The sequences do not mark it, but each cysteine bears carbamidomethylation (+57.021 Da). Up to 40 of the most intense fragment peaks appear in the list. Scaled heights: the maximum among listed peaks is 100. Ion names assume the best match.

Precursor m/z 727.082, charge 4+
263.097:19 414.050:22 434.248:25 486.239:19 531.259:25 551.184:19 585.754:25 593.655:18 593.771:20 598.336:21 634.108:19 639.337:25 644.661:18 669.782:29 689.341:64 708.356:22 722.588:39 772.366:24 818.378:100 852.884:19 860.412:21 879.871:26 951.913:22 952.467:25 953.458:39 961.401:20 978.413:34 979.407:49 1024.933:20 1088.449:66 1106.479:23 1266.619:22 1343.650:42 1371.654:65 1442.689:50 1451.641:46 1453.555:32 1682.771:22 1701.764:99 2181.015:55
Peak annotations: 531.259 = b9++, 689.341 = y6, 722.588 = precursor-H2O++++, 818.378 = y7, 961.401 = y8-NH3, 978.413 = y8, 1088.449 = y9-H2O, 1106.479 = y9, 1371.654 = b11, 1442.689 = b12, 1682.771 = b14-H2O
Peptide call: KCGVCQKTVYFAEEVQCEGNSFHK
Confidence in the match: probable, 90%
Modifications: only the fixed ones | Chemical formula: C124H189N35O40S3 | Cleavages seen: 7 of 23 | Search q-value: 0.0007 | From protein: Cysteine and glycine-rich protein 1 (Csrp1, P97315) | Position in protein: 9-32

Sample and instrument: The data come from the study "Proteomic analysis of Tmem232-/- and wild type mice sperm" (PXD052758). Species: Mus musculus. Conditions of this sample: material: sperm from caudal epididymis; time: 8 weeks old; multiplexed genotypes: Tmem232 knockout and wild type. Protease: trypsin. Acquisition was done on timsTOF Pro. Fragment m/z values are singly charged equivalents where a charge could be assigned, and as recorded otherwise.